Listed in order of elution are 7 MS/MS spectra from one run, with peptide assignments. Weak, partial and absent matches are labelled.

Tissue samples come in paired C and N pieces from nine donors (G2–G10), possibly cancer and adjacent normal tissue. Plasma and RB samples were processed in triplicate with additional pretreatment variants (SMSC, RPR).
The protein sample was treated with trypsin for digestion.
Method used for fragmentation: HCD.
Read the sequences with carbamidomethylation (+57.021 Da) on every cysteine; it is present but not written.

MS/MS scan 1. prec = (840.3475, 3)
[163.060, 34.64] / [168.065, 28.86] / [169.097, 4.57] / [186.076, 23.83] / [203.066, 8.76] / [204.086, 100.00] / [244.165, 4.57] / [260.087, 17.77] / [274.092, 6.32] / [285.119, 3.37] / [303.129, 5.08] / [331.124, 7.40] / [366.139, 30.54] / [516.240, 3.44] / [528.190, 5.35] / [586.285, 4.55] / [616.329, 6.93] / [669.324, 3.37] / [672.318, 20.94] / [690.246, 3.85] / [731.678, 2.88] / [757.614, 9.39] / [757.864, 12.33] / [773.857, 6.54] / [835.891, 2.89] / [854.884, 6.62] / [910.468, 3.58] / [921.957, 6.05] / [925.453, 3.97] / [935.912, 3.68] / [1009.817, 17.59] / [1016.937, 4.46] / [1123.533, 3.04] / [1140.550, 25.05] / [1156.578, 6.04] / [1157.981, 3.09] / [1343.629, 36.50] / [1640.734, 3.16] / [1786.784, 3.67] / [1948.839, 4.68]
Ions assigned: no assignments
Shortlist: unassigned

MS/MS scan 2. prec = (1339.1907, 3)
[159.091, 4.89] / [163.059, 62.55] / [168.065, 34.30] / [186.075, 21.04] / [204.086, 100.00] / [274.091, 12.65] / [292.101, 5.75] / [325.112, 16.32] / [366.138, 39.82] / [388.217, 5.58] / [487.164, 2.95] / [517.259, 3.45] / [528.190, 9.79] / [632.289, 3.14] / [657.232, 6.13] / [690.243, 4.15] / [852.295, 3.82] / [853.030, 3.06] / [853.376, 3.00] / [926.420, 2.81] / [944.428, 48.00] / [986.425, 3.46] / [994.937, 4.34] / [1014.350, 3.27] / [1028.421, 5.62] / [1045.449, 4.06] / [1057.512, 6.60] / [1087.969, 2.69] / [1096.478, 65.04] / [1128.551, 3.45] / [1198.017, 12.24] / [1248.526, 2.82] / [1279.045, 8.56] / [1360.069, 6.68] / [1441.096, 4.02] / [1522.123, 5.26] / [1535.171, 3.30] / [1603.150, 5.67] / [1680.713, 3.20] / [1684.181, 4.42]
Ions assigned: 388.217 y_4+, 517.259 y_5+, 632.289 y_6+, 944.428 y_9+, 1057.512 y_10+, 1128.551 y_11+, 1045.449 b_9+, 926.420 y_9-H2O+, 1028.421 b_9-NH3+, 168.065 HexNAc-2H2O oxonium, 186.075 HexNAc-H2O oxonium, 204.086 HexNAc oxonium, 366.138 HexHexNAc oxonium, 528.190 Hex2HexNAc oxonium, 853.030 Y3+++, 994.937 Y0++, 1096.478 Y1++, 1198.017 Y2++, 1279.045 Y3++, 1360.069 Y4++, 1441.096 Y5++, 159.091 immonium W
Shortlist:
* WNNTGCQALPSQDEGPSK plus an N-glycan near 2027 Da; its composition is open | good, 90%

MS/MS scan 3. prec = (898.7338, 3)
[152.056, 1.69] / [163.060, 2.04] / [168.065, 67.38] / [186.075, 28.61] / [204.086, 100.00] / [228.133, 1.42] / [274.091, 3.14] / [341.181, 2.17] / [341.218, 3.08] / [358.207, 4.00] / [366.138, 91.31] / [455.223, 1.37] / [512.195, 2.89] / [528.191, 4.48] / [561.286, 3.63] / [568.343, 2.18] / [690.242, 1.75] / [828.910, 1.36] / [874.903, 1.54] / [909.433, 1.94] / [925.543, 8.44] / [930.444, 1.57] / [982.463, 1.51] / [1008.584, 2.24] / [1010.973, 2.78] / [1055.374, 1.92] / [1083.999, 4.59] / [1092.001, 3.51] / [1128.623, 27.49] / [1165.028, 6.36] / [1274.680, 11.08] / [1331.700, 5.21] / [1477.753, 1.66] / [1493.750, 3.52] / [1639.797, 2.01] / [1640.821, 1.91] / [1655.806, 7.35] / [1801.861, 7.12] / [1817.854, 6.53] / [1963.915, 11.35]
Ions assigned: 358.207 y_3+, 341.218 b_3+, 568.343 b_5+, 341.181 y_3-NH3+, 455.223 y_4-NH3+, 168.065 HexNAc-2H2O oxonium, 186.075 HexNAc-H2O oxonium, 204.086 HexNAc oxonium, 366.138 HexHexNAc oxonium, 512.195 HexHexNAcFuc oxonium, 528.191 Hex2HexNAc oxonium, 909.433 Y5++, 925.543 Y0+, 1128.623 Y1+, 1274.680 Y1+Fuc+, 1331.700 Y2+, 1477.753 Y2+Fuc+, 1493.750 Y3+, 1655.806 Y4+, 1817.854 Y5+, 228.133 int(LN)
Shortlist:
* LLNINPN[+1768.6395]K | good, 90%

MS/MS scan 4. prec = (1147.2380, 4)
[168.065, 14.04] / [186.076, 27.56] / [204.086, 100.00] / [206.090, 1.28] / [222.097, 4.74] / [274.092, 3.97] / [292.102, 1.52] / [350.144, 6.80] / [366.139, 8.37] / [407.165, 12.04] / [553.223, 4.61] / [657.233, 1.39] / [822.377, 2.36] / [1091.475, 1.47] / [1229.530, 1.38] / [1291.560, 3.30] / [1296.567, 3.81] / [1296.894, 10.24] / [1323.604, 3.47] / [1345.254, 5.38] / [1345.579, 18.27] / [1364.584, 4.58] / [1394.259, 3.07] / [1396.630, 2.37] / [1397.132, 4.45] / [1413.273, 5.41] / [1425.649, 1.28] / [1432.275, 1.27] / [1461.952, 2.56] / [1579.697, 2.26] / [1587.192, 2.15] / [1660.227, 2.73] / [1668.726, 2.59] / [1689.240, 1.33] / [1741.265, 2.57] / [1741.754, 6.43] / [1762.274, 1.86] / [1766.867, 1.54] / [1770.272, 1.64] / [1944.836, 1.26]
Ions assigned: no assignments
Shortlist: unknown

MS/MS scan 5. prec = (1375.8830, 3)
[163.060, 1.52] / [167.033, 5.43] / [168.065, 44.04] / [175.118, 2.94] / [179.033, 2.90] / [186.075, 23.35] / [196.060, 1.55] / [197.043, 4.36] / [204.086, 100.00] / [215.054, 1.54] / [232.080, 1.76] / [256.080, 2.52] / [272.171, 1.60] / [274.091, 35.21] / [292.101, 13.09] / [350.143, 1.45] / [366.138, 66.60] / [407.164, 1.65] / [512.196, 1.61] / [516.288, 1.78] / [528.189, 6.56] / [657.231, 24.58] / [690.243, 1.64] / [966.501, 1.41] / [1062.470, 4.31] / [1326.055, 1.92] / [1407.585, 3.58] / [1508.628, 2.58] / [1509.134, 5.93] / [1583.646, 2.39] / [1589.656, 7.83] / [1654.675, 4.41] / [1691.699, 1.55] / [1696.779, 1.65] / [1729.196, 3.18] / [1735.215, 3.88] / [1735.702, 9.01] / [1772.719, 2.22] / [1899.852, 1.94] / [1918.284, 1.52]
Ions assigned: 175.118 y_1+, 516.288 y_4+, 966.501 y_8+, 168.065 HexNAc-2H2O oxonium, 186.075 HexNAc-H2O oxonium, 204.086 HexNAc oxonium, 274.091 NeuAc-H2O oxonium, 292.101 NeuAc oxonium, 366.138 HexHexNAc oxonium, 528.189 Hex2HexNAc oxonium, 657.231 HexHexNAcNeuAc oxonium, 1062.470 Y1++, 1326.055 Y4++
Shortlist:
* QNQCFYNSSYLNVQR plus an N-glycan near 2205 Da; its composition is open | good, 90%

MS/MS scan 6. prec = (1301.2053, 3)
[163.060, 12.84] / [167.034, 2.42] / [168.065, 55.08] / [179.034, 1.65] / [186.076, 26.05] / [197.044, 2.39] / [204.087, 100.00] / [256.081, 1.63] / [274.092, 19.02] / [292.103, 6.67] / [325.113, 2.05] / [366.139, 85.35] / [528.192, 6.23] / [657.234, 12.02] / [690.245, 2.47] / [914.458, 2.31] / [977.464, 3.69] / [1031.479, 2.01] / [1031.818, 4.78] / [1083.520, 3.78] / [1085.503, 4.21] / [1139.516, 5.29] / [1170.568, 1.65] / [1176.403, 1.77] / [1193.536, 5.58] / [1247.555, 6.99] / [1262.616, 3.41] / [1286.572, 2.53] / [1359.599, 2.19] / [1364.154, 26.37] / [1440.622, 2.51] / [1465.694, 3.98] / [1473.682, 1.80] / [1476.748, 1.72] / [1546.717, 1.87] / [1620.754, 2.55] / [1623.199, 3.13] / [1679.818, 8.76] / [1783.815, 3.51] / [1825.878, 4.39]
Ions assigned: no assignments
Shortlist: not identified

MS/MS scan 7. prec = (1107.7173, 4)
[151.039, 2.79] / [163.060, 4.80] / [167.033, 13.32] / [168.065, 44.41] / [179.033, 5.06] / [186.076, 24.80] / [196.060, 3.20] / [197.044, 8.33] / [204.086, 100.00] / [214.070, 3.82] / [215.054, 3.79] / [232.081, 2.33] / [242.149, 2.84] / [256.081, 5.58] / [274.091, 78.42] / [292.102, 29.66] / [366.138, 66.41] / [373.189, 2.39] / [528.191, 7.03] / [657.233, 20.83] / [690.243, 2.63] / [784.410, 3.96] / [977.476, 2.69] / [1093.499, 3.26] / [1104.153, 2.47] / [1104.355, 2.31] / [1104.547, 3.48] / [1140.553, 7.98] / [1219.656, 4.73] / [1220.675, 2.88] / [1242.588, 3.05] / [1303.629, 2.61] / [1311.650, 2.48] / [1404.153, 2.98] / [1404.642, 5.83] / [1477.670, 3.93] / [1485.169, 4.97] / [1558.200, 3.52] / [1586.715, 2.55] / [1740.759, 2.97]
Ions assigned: no assignments
Shortlist: unknown